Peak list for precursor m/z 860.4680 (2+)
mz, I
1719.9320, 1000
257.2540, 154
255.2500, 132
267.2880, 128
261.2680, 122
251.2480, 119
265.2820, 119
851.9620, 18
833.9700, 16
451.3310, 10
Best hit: [+304.2071]-SSSQSSGSVASK[+304.2071]
Match confidence: toss-up, 60%
Precursor neutral mass: 1718.921 Da
Marked peaks:
1719.9320  p
851.9620  p-NH3++

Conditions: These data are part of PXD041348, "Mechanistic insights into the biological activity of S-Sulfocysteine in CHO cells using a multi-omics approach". The biological source of the sample is Cricetulus griseus. Sample details: run type: fraction series; strain: CHO-K1 GS; material: cells; extract: tryptic peptides, high pH reversed-phase fraction; fraction: fraction 3. Proteolysis was carried out with trypsin. The instrument was timsTOF Pro.